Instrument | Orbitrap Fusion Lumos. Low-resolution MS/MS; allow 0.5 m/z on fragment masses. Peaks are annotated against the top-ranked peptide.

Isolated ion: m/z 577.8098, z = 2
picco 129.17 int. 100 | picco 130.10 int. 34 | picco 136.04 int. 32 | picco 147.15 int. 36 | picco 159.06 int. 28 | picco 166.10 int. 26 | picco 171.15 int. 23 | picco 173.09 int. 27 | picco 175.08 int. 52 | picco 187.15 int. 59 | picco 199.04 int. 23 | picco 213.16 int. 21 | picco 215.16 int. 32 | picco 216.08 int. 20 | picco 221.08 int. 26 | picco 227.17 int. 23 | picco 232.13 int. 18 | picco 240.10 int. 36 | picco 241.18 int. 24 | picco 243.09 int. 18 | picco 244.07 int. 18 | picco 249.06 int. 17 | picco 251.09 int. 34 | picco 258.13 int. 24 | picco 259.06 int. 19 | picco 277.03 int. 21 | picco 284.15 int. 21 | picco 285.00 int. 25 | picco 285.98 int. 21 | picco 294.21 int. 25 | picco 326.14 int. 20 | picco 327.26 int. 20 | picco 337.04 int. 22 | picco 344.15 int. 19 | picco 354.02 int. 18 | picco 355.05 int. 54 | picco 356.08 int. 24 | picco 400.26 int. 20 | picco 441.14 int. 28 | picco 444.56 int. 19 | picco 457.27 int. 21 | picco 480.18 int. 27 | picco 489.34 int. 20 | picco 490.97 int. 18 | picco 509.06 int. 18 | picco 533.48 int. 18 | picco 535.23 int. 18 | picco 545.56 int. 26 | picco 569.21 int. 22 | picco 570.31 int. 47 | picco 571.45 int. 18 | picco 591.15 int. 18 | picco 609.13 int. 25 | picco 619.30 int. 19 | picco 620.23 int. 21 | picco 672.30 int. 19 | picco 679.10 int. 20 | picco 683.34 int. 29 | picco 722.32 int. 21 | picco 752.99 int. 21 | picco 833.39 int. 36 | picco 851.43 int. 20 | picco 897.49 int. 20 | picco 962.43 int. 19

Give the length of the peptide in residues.
Its length is 9 residues.

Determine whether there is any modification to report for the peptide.
Yes, this peptide has oxidation on M7.

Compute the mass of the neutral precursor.
1153.605 Da, which is the difference m/z − 1.00728 multiplied by 2.

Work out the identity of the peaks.
147.15: y1
294.21: y2
441.14: y3
570.31: y4
683.34: y5
897.49: y7
258.13: b2
129.17: y1-H2O
240.10: b2-H2O
571.45: y4 13C

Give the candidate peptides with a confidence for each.
KETLLEM(ox)FK
Certainty: 0.99

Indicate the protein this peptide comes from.
Threonine--tRNA ligase 1, cytoplasmic (Tars1, Q5XHY5), residues 195 to 203.